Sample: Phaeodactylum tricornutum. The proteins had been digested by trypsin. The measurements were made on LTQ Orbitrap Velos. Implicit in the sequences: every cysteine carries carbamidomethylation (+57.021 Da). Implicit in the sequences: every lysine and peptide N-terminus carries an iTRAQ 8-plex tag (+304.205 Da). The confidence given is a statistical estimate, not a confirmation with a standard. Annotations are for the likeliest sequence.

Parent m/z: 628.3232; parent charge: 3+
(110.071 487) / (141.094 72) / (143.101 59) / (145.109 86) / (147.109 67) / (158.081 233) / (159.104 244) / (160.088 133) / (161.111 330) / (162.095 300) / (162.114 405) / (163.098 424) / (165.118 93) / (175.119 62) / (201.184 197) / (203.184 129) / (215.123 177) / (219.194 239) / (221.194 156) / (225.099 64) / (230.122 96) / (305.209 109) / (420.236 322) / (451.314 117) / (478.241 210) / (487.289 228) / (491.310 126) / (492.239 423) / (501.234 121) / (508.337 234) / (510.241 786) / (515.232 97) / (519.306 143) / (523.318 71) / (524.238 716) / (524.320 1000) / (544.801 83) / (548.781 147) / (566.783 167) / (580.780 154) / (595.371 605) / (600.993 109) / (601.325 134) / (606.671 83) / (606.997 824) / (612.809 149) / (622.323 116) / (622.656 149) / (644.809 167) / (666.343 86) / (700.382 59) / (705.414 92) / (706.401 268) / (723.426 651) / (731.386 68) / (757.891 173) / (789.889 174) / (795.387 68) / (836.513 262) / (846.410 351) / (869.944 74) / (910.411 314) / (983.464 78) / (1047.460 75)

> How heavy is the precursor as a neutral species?
It comes to 1881.948 Da, via (m/z − 1.00728) × 3.

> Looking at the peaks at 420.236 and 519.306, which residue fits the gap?
It works out to 99.070, which fits valine (V) (residue mass 99.068).

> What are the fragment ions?
451.314 -> y1 +K; 508.337 -> y2 +G; 595.371 -> y3 +S; 723.426 -> y4 +Q; 836.513 -> y5 +L; 487.289 -> y6 2+ +H; 544.801 -> y7 2+ +D; 420.236 -> b1 +D; 519.306 -> b2 +V; 666.343 -> b3 +M[Oxidation]; 795.387 -> b4 +E; 910.411 -> b5 +D; 1047.460 -> b6 +H; 524.238 -> b6 2+; 580.780 -> b7 2+ +L; 644.809 -> b8 2+ +Q; 705.414 -> y4-H2O; 706.401 -> y4-NH3; 731.386 -> b4-CH4SO; 846.410 -> b5-CH4SO; 983.464 -> b6-CH4SO; 515.232 -> b6-H2O 2+; 491.310 -> a2; 606.997 -> p-CH4SO 3+; 622.323 -> p-H2O 3+; 622.656 -> p-NH3 3+; 110.071 -> immonium H; 305.209 -> whole tag

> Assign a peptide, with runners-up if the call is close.
DVM[Oxidation]EDHLQSGK (90%)

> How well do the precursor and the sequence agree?
Calc. m/z 628.3311, error -12.6 ppm.

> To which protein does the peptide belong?
Prolyl endopeptidase (PHATRDRAFT_24161, B7GEE0), residues 567 to 577.

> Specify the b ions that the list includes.
b1, b2, b3, b4, b5, b6, b7 and b8.

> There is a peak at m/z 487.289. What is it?
Peak m/z 487.289 -> y6 2+: the last 6 residues (HLQSGK), charge 2+.